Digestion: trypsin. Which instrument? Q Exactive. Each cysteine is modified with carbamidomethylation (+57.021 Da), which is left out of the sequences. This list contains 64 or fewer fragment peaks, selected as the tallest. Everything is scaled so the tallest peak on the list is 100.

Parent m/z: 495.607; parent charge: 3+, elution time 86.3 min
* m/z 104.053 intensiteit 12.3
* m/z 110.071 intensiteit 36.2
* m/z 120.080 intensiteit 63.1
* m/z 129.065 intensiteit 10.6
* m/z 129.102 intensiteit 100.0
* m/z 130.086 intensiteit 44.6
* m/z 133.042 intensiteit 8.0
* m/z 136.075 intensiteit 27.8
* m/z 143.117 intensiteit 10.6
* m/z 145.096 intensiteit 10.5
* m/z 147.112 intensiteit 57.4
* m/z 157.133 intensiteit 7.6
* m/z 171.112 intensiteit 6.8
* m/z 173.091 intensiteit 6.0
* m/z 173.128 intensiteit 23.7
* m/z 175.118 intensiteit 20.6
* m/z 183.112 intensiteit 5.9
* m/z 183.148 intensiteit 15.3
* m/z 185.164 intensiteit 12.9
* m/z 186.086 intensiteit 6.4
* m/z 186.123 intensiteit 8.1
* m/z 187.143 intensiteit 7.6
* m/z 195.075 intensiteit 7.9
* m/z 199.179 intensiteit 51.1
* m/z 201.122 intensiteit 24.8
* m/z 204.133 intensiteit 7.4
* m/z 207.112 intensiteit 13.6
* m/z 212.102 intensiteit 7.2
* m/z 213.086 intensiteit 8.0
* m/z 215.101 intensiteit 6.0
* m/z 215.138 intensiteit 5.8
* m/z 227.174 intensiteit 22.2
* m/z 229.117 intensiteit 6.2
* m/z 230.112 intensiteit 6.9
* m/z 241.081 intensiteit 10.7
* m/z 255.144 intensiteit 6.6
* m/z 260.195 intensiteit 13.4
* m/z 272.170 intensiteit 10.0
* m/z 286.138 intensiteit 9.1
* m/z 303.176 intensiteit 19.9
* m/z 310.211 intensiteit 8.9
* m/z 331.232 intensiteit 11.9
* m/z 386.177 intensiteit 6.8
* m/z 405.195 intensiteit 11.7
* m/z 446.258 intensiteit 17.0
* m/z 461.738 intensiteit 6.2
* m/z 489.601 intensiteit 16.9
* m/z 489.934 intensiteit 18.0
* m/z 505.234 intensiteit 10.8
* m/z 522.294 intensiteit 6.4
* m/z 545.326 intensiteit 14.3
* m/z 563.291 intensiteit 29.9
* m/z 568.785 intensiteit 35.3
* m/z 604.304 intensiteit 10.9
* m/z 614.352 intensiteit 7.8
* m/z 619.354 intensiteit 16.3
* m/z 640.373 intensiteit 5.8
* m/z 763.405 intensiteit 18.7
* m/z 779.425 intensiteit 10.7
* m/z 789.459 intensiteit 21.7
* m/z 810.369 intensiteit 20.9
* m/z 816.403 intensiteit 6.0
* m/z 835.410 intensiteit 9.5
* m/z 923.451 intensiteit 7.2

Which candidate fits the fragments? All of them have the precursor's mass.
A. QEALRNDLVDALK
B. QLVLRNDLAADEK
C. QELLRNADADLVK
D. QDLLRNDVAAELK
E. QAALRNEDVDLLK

A
Match counts for b and y ions: 7 for A, 1 for B, 4 for C, 2 for D and 3 for E.

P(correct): 0.99
Fragment matches: 129.102 = y1-H2O, 130.086 = y1-NH3, 147.112 = y1, 230.112 = a2, 241.081 = b2-NH3, 260.195 = y2, 286.138 = internal VDA, 331.232 = y3, 386.177 = internal RND, 405.195 = b7-H2O²⁺, 446.258 = y4, 461.738 = b8-H2O²⁺, 489.601 = prec-H2O³⁺, 489.934 = prec-H2O³⁺ isotope, 522.294 = y9²⁺, 545.326 = y5, 568.785 = b10-H2O²⁺, 604.304 = b11-H2O²⁺, 614.352 = y11²⁺, 810.369 = b7-NH3, 923.451 = b8-NH3